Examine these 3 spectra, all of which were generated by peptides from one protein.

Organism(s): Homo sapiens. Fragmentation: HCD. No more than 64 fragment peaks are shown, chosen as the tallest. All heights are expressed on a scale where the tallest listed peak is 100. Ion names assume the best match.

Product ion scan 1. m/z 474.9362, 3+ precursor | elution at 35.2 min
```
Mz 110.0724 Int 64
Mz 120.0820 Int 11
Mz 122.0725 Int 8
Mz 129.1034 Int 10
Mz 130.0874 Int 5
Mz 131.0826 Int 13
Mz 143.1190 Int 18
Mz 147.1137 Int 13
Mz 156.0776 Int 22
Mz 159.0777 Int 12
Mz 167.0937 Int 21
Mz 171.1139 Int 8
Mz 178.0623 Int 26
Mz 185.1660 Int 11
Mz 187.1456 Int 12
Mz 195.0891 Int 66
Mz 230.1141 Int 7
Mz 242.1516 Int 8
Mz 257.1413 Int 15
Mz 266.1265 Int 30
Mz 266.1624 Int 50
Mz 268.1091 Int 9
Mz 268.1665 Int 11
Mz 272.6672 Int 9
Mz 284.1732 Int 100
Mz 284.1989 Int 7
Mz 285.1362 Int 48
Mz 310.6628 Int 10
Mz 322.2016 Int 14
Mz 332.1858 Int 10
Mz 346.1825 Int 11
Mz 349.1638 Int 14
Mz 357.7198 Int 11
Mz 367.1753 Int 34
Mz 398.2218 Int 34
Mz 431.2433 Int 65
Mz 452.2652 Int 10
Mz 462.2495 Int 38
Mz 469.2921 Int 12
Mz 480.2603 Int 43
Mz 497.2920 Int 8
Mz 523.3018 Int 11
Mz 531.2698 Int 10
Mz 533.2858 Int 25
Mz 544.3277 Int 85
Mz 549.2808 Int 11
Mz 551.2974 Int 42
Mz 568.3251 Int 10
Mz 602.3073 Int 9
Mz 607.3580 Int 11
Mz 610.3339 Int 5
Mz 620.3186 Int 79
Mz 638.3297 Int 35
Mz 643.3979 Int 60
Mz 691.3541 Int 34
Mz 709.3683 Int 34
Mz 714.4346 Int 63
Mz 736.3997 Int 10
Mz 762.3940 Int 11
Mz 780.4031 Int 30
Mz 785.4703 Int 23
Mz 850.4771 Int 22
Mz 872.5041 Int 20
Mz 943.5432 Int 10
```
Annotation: 110.0724: Imm-H, 120.0820: Imm-F, 129.1034: y1-H2O, 130.0874: y1-NH3, 131.0826: int AS-CO, 143.1190: int AV-CO, 147.1137: y1, 159.0777: int AS, 167.0937: a2, 171.1139: int AV, 195.0891: b2, 230.1141: int ASA, 242.1516: int AAV, 257.1413: int FH-CO, 266.1265: b3, 266.1624: y2-H2O, 272.6672: y4 2+, 284.1732: y2, 284.1989: int AVL, 285.1362: int FH, 310.6628: b7-H2O 2+, 322.2016: y5 2+, 346.1825: b8-H2O 2+, 349.1638: b4-H2O, 357.7198: y6 2+, 367.1753: b4, 398.2218: int LFH, 431.2433: y3, 452.2652: a5, 462.2495: b5-H2O, 480.2603: b5, 497.2920: int VLFH, 523.3018: a6, 533.2858: b6-H2O, 544.3277: y4, 551.2974: b6, 610.3339: a7, 620.3186: b7-H2O, 638.3297: b7, 643.3979: y5, 691.3541: b8-H2O, 709.3683: b8, 714.4346: y6, 762.3940: b9-H2O, 780.4031: b9, 785.4703: y7, 872.5041: y8, 943.5432: y9
Assignment: GHATLASAAVLFHK
Assignment confidence: almost certain

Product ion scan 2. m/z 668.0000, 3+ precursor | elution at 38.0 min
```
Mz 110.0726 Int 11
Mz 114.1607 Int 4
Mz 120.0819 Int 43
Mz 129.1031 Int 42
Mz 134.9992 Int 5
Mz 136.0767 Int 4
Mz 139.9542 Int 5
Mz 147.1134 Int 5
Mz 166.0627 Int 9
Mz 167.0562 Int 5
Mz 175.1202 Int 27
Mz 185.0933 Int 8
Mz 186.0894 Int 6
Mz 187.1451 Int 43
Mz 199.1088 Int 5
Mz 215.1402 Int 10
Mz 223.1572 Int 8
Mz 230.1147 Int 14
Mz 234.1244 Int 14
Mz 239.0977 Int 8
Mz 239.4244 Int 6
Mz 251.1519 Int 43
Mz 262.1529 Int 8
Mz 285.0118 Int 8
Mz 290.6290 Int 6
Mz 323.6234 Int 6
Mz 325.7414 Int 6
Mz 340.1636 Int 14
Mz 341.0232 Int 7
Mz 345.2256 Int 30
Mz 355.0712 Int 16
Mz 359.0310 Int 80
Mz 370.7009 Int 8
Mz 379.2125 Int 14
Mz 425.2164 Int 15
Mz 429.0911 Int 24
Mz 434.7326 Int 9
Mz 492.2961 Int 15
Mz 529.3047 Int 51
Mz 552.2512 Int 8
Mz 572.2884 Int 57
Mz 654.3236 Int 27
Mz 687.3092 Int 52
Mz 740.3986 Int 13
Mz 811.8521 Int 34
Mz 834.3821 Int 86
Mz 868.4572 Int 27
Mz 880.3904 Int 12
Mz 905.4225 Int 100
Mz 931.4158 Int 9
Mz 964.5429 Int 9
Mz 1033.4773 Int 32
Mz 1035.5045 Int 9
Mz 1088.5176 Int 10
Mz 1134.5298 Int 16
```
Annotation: 120.0819: Imm-F, 136.0767: Imm-Y, 175.1202: y1, 186.0894: int GQ, 187.1451: a2, 215.1402: b2, 230.1147: int QT, 262.1529: y2, 340.1636: int PGGQ, 370.7009: b8 2+, 425.2164: y3, 434.7326: b9 2+, 529.3047: b5, 572.2884: y4, 687.3092: y5, 740.3986: b8, 834.3821: y6, 868.4572: b9, 905.4225: y7, 1033.4773: y8, 1134.5298: y9
Assignment: TLKGEPGGQTQAFDFYSR
Assignment confidence: almost certain

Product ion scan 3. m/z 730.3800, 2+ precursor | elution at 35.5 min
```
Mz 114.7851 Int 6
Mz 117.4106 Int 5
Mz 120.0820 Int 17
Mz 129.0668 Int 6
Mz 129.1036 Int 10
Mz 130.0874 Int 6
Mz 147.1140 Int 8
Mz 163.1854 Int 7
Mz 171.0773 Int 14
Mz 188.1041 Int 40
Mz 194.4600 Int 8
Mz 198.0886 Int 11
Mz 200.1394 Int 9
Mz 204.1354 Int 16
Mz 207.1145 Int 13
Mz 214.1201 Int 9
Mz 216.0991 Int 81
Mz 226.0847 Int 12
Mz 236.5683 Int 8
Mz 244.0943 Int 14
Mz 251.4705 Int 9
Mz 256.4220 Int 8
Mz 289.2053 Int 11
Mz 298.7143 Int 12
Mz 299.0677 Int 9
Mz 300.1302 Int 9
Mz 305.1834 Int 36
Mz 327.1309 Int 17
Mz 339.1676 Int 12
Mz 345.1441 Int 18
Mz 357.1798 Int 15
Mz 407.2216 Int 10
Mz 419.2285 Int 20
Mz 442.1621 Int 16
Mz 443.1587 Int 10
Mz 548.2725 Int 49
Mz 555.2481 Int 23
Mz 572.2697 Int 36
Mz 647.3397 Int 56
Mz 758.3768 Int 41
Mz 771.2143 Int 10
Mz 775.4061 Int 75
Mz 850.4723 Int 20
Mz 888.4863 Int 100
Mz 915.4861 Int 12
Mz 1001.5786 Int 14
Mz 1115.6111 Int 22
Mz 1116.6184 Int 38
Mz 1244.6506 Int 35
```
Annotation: 129.1036: y1-H2O, 130.0874: y1-NH3, 147.1140: y1, 188.1041: a2, 198.0886: b2-H2O, 204.1354: y2, 216.0991: b2, 226.0847: int EN-H2O, 244.0943: int EN, 305.1834: y3, 327.1309: b3-H2O, 339.1676: int ENL-H2O, 345.1441: b3, 357.1798: int ENL, 419.2285: y4, 442.1621: b4-NH3, 548.2725: y5, 555.2481: b5-NH3, 572.2697: b5, 647.3397: y6, 758.3768: y7-NH3, 775.4061: y7, 888.4863: y8, 1001.5786: y9, 1115.6111: y10, 1244.6506: y11
Assignment: NTENLLQVENTGK
Assignment confidence: almost certain

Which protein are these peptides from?
Phenazine biosynthesis-like domain-containing protein (PBLD, P30039).

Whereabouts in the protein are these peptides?
GHATLASAAVLFHK (80-93), NTENLLQVENTGK (180-192), TLKGEPGGQTQAFDFYSR (199-216).

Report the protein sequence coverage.
Together they cover 45 out of 288 residues (16%).